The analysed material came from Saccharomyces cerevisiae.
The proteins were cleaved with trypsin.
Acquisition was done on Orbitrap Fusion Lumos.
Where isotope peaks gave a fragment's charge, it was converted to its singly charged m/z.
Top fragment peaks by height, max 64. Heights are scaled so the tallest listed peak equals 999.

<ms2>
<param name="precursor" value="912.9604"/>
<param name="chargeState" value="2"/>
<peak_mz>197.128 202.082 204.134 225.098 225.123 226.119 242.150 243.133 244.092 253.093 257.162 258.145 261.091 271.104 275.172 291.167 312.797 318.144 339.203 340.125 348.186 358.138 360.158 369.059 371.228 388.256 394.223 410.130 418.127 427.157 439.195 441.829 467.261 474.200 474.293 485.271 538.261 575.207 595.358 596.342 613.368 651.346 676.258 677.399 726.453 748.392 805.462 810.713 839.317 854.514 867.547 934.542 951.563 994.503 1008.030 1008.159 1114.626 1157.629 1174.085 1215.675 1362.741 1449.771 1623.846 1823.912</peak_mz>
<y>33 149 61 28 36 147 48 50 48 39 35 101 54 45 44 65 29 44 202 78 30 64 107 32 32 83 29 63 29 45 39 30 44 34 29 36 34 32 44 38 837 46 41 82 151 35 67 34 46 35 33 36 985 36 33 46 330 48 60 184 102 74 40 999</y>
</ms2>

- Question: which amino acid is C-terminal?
  Lysine [K].

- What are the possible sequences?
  {"NSSSSFTYPQLPQLQK": "99%"}

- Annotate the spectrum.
  b2 at 202.08, internal PQ at 226.12, internal QL at 242.15, y2-H2O at 257.16, y2-NH3 at 258.15, b3-H2O at 271.10, y2 at 275.17, internal PQL at 339.20, b4-H2O at 358.14, y3-NH3 at 371.23, y3 at 388.26, internal QLPQ at 467.26, y5-NH3 at 596.34, y5 at 613.37, internal PQLPQL at 677.40, y6 at 726.45, y7 at 854.51, y8-NH3 at 934.54, y8 at 951.56, y9 at 1114.63, y10 at 1215.68, y11 at 1362.74, y12 at 1449.77, y14 at 1623.85

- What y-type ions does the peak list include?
  y2, y3, y5, y6, y7, y8, y9, y10, y11, y12 and y14.

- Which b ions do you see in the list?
  b2.

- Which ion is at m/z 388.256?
  At m/z 388.256: y3, corresponding to the last 3 residues (LQK), charge 1+.

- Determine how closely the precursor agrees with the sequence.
  Error in ppm: +0.5 (calculated m/z 912.9600).